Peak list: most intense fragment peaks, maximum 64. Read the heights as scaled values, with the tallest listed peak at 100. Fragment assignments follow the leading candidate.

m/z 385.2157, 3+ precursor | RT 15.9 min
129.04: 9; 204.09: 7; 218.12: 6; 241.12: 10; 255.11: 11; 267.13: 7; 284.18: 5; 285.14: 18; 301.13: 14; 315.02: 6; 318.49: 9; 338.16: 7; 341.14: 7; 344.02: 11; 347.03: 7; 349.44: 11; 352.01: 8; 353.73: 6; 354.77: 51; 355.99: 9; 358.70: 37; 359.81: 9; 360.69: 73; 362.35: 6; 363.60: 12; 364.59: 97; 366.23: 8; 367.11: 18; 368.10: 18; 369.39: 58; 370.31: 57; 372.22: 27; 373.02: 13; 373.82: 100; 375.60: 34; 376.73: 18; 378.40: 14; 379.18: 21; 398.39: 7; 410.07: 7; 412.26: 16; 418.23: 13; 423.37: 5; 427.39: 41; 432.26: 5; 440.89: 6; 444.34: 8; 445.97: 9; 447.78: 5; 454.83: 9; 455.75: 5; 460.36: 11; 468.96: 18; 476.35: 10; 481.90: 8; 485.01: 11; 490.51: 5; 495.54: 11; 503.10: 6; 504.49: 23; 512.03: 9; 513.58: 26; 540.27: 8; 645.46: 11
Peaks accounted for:
m/z 218.12: y2
m/z 444.34: y4
m/z 645.46: y6
m/z 427.39: y8(2+)
m/z 513.58: y9(2+)
m/z 301.13: b2
m/z 372.22: b3
m/z 255.11: b4(2+)
m/z 412.26: b7(2+)
m/z 468.96: b8(2+)
m/z 284.18: b2-NH3
m/z 504.49: b9(2+) or y9-H2O(2+)
Leading candidate: KD(+57.02)AHSNLLAK
Certainty: very weak, 25%
Other possibilities: (+57.02)-KDAHSNLLAK (very weak, 25%); K(+57.02)DAHSNLLAK (very weak, 20%); something unlisted (very weak, 30%)
The peaks do not settle the modification site.
Measured neutral mass: 1152.625 Da

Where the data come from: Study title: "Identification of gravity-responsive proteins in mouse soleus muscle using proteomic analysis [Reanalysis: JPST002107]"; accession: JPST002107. Taxon: Mus musculus. Digestion: trypsin. Setup: LTQ Orbitrap Elite, CID. Fragments were measured at unit resolution, so match them within 0.5 m/z.